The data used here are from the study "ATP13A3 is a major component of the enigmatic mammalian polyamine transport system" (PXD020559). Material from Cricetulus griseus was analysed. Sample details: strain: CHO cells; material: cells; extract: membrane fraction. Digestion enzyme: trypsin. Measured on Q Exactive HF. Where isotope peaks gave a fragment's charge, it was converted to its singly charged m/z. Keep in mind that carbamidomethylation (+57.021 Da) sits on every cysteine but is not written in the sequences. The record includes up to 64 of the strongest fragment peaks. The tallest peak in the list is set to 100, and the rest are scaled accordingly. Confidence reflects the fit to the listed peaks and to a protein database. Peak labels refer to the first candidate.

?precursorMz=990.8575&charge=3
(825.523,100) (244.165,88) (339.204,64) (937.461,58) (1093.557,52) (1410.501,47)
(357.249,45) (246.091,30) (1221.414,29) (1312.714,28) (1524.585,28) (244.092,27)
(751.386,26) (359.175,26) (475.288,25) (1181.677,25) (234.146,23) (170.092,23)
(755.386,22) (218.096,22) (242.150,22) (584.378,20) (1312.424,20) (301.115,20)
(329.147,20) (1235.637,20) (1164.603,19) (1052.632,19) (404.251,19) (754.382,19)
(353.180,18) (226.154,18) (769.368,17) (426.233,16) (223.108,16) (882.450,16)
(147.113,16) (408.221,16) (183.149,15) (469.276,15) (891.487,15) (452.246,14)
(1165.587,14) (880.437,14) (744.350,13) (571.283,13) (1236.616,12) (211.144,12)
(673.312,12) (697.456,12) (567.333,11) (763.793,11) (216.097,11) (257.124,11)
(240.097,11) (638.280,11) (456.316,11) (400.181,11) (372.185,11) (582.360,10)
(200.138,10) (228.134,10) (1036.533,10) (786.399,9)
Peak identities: y8+ = 825.523, y2+ = 244.165, y3+ = 357.249, b2+ = 244.092, y11+ = 1181.677, int(LGA) = 242.150, y5+ = 584.378, b3+ = 301.115, int(AEQ) = 329.147, y10+ = 1052.632, y2-H2O+ = 226.154, b8-NH3+ = 769.368, b9-NH3+ = 882.450, y1+ = 147.113, b7+ = 673.312, y6+ = 697.456, a2+ = 216.097, y4+ = 456.316, b4+ = 400.181, a4+ = 372.185, y20++ = 1036.533, b8+ = 786.399
Peptide call: NEGVSSVLLGASSAEQLM[Oxidation]ENIGAIQVLPK (confidence 99%)
Formula: C127H216N34O45S; Monoisotopic mass: 2969.5380 Da; Mass error: +4.3 ppm; Share of listed intensity explained: 38%; Cleavages seen: 15 of 28; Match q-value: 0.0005; Residues whose order the peaks leave open: N1-E2, S5-V7, G10-M18, N20-I21, G22-A23